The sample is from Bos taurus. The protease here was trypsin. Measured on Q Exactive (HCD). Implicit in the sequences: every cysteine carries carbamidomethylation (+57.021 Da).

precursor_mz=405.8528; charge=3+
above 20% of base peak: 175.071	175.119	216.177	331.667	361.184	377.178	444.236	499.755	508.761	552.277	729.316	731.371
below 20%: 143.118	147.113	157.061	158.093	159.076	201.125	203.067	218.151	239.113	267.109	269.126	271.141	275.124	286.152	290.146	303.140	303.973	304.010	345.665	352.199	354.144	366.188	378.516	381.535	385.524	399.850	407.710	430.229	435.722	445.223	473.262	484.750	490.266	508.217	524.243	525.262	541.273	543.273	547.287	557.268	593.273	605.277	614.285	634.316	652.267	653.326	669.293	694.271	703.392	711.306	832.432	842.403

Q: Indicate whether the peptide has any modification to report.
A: Yes, modified as follows: oxidation on M8.

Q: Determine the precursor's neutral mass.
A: That works out to 1214.537 Da: (m/z − 1.00728) × 3.

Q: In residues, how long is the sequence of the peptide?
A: 11 amino acid residues.

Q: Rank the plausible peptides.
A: HESLGSPM(ox)GER
ID confidence: 99%
Next best: none found

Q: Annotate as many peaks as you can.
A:
175.12 → y1
361.18 → y3
303.14 → y5(2+)
508.22 → y4
345.67 → b7-H2O(2+)
271.14 → y5-CH4SO(2+)
267.11 → b2
524.24 → b5
605.28 → y5
541.27 → y5-CH4SO
158.09 → y1-NH3
286.15 → y2-H2O
399.85 → precursor-H2O(3+)
593.27 → b6-H2O
239.11 → a2
354.14 → b3

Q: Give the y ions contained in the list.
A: y1, y3, y4 and y5.

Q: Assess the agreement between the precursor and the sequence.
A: Taking 405.8523 as the calculated m/z, the error equals +1.3 ppm.